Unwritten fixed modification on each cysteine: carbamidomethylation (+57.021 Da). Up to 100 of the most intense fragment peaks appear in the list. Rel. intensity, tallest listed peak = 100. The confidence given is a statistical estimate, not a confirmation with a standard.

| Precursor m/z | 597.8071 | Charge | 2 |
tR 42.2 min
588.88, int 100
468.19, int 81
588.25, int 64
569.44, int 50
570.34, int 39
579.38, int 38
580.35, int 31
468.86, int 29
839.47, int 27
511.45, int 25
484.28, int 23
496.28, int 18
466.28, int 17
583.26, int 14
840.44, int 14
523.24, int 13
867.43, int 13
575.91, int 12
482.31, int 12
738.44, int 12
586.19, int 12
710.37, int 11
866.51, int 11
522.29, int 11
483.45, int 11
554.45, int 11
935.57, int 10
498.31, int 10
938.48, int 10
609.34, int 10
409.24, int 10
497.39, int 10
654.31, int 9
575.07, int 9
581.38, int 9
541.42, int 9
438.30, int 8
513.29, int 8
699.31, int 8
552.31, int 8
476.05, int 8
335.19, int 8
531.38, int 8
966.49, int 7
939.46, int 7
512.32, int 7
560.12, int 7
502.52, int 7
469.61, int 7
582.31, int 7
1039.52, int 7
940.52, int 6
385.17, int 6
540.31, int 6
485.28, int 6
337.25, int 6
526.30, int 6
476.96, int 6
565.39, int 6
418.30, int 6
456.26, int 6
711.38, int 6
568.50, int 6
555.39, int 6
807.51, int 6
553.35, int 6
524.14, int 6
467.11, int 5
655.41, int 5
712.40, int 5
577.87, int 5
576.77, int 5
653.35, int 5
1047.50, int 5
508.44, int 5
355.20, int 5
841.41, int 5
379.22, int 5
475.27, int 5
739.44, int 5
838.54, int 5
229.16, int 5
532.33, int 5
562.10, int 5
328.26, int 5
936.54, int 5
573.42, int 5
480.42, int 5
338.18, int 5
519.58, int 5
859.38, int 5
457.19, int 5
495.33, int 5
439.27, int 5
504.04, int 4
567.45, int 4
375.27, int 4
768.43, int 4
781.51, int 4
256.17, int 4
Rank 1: DLVEELSFSR, probability 0.99
Modified residues: none; Calculated monoisotopic mass: 1193.5928 Da; Error: +5.7 ppm; Bonds covered: 6 of 9; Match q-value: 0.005; Measured neutral mass: 1193.600 Da; Residues the ladder does not order: D1-L2, F8-R10
Marked peaks:
229.16 b2
328.26 b3
409.24 y3
496.28 y4
586.19 b5
588.88 precursor-H2O²⁺
609.34 y5
699.31 b6
738.44 y6
739.44 y6 iso1
768.43 b7-H2O
867.43 y7
966.49 y8

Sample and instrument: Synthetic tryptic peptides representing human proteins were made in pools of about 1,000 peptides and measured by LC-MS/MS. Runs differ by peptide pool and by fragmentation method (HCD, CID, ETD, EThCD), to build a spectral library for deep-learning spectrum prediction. Experimental condition: run type: standard; material: synthetic tryptic peptide pool. Fragmentation by CID; spectra measured on Orbitrap Fusion ETD. MS2 resolution: low (0.5 m/z tolerance). The peptides are synthetic standards.